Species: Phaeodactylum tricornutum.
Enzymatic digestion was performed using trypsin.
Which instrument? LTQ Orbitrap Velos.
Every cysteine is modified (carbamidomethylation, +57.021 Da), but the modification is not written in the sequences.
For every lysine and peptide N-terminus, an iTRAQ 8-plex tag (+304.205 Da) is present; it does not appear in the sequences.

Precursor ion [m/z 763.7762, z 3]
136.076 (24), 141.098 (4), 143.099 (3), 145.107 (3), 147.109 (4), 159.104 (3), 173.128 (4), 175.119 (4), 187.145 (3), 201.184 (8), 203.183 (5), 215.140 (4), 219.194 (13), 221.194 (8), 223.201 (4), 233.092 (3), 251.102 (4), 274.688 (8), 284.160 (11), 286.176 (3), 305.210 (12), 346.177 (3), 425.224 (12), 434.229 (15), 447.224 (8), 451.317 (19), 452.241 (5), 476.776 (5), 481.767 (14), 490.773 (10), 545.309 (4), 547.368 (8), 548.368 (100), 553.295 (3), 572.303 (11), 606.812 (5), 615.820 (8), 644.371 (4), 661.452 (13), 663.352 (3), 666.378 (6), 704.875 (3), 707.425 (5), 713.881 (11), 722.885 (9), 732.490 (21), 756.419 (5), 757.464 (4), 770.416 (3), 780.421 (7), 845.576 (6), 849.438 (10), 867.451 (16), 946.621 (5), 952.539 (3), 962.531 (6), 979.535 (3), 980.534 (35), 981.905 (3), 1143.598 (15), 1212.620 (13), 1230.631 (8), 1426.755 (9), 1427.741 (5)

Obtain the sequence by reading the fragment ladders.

Charge 3+ and m/z 763.7762 put the neutral mass of the precursor at 2288.307 Da.

y series, C-terminal end first, starting from the mass of water plus a proton (19.018):
y1 451.317: +432.299 = K(+304.21)
y2 548.368: +97.051 = P
y3 661.452: +113.084 = L/I
y4 732.490: +71.038 = A
y5 845.576: +113.086 = L/I
y6 946.621: +101.045 = T
From the last y ion to the whole peptide (MH+): 1342.69 = an unresolved gap

b ladder, read from the N-terminal end, beginning with a proton (1.007):
b2 553.295: +552.288 = perhaps M(+15.99) + T, after taking off the terminal +304.21 (order unknown)
b3 666.378: +113.083 = L/I
b4 780.421: +114.043 = N
b5 867.451: +87.030 = S
b6 980.534: +113.083 = L/I
b7 1143.598: +163.064 = Y
b8 1230.631: +87.033 = S

Given the precursor mass, the b ion at 1230.631 and the y ion at 946.621 break bonds that are 113.07 apart: L/I

The steps fix <gap 552.288>LNSLYSLTLALPK, where a mass stands for residues that they leave open. Read L as L or I.

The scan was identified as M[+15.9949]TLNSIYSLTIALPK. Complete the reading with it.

552.288 = [+304.2054]-M[+15.9949]T (calculated 552.288)
The whole peptide comes to 2288.328 Da, against 2288.307 measured.

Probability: 0.99
Fragment matches: 136.076 (immonium Y); 187.145 (TL-CO internal); 215.140 (TL internal); 233.092 (YS-H2O internal); 251.102 (YS internal); 274.688 (y2++); 286.176 (TIA internal); 305.210 (whole tag); 451.317 (y1+); 548.368 (y2+); 553.295 (b2+); 661.452 (y3+); 666.378 (b3+); 732.490 (y4+); 780.421 (b4+); 845.576 (y5+); 849.438 (b5-H2O+); 867.451 (b5+); 946.621 (y6+); 952.539 (a6+); 962.531 (b6-H2O+); 980.534 (b6+); 1143.598 (b7+); 1212.620 (b8-H2O+); 1230.631 (b8+); 1426.755 (b10-H2O+); 1427.741 (b10-NH3+)